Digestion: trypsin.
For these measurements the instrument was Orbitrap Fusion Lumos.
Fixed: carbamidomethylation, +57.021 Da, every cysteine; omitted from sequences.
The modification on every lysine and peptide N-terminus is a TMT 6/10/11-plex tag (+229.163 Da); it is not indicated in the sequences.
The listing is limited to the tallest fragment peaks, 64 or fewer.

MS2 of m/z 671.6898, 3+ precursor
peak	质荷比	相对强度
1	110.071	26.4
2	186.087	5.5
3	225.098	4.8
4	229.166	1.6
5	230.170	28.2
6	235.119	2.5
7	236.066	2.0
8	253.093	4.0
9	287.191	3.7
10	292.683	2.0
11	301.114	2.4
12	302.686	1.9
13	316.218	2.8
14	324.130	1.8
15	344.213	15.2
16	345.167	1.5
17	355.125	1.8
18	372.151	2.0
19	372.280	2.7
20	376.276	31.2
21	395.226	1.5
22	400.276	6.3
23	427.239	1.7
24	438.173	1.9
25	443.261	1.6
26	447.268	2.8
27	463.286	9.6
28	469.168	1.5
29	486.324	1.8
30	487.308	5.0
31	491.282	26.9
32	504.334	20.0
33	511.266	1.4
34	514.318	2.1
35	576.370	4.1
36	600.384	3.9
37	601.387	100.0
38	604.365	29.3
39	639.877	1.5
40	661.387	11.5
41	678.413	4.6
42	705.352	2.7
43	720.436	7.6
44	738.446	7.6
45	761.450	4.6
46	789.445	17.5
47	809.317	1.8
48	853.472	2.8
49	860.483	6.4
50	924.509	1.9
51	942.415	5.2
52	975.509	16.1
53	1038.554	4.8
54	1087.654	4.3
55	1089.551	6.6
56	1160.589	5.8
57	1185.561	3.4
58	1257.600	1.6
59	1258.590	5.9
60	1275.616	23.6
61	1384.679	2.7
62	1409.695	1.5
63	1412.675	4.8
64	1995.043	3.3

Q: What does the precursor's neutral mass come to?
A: Result 2012.048 Da; calc: (m/z − 1.00728) × 3.

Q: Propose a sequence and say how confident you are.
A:
1. NFIGQADNADHPQK: almost certain

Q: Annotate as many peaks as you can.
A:
| m/z | ion |
|---|---|
| 376.276 | y1 +K |
| 504.334 | y2 +Q |
| 601.387 | y3 +P |
| 738.446 | y4 +H |
| 853.472 | y5 +D |
| 427.239 | y5++ |
| 924.509 | y6 +A |
| 1038.554 | y7 +N |
| 1409.695 | y11 |
| 705.352 | y11++ |
| 344.213 | b1 +N |
| 491.282 | b2 +F |
| 604.365 | b3 +I |
| 661.387 | b4 +G |
| 789.445 | b5 +Q |
| 860.483 | b6 +A |
| 975.509 | b7 +D |
| 1089.551 | b8 +N |
| 1160.589 | b9 +A |
| 1275.616 | b10 +D |
| 1412.675 | b11 +H |
| 486.324 | y2-H2O |
| 487.308 | y2-NH3 |
| 292.683 | y3-NH3++ |
| 720.436 | y4-H2O |
| 511.266 | y7-NH3++ |
| 1257.600 | b10-H2O |
| 1258.590 | b10-NH3 |
| 316.218 | a1 |
| 463.286 | a2 |
| 576.370 | a3 |
| 761.450 | a5 |
| 1384.679 | a11 |
| 186.087 | internal GQ |
| 225.098 | internal DH-CO |
| 235.119 | internal HP |
| 253.093 | internal DH |
| 301.114 | internal ADN |
| 324.130 | internal ADH |
| 372.151 | internal GQAD |
| 438.173 | internal NADH |
| 110.071 | imm H |
| 230.170 | cleaved tag |

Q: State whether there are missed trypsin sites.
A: Count: 0.

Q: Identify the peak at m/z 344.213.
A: Peak m/z 344.213 -> b1: the first residue (N), charge 1+.

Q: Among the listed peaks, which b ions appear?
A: b1, b2, b3, b4, b5, b6, b7, b8, b9, b10 and b11.